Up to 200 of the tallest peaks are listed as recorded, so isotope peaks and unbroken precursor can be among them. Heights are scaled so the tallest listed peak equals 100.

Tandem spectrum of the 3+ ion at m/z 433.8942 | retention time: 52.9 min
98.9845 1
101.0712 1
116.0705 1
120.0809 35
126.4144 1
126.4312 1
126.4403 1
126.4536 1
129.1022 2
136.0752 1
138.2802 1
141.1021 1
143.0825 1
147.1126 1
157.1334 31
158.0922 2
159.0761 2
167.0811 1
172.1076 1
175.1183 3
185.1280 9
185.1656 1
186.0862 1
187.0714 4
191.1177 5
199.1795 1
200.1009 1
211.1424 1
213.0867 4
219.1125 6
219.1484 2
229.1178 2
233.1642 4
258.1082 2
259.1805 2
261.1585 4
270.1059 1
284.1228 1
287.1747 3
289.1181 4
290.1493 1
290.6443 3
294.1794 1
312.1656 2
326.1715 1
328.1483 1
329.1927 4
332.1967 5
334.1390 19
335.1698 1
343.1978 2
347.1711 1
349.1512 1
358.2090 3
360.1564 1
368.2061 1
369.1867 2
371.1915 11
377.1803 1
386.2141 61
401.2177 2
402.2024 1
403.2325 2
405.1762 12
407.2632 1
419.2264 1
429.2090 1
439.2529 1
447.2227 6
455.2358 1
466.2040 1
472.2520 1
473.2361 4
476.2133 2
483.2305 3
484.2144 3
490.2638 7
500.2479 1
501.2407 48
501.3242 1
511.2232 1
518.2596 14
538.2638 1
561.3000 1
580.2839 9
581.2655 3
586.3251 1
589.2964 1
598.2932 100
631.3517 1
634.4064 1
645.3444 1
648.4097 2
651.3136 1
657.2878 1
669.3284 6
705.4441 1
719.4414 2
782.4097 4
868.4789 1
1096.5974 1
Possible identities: {"AIDAFIAPN(+0.98)GPGR": "almost certain"}
Modified residues: deamidation on N9 | Elemental formula: C58H90N16O18 | Theoretical neutral mass: 1298.6619 Da | Precursor error: -0.9 ppm | Matched intensity: 81% | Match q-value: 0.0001 | From protein: Carnitine O-acetyltransferase, mitochondrial (SMACR_01845, A0A8S9A5W8) | Location: 99-111 | Species: Sordaria macrospora | Measured neutral mass: 1298.661 Da
Ion assignments: 120.0809: immonium F, 157.1334: a2+, 158.0922: y1-NH3+, 159.0761: DA-CO internal, 175.1183: y1+, 185.1280: b2+, 187.0714: DA internal, 191.1177: AF-CO internal, 213.0867: PN(+0.98) internal, 219.1125: AF internal, 229.1178: ID internal, 233.1642: FI-CO internal, 261.1585: FI internal, 270.1059: PN(+0.98)G internal, 284.1228: APN(+0.98) internal, 312.1656: y3-NH3+, 329.1927: y3+, 332.1967: AFI internal, 334.1390: DAF internal, 335.1698: y7++, 343.1978: a4+, 368.2061: y4-H2O+, 369.1867: y4-NH3+, 371.1915: b4+, 386.2141: y4+, 403.2325: AFIA internal, 447.2227: IDAF internal, 484.2144: y5-NH3+, 490.2638: a5+, 500.2479: b5-H2O+, 501.2407: y5+, 518.2596: b5+, 581.2655: y6-NH3+, 598.2932: y6+, 669.3284: y7+, 782.4097: y8+

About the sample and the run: Sample species: Sordaria macrospora. Sample details: strain: R19027 (wild type); genotype: wild type; genome: PRJNA391581; material: mycelium; time: 7 days; medium: BMM liquid medium; method: trypsin digestion, pH 8. Digest: trypsin.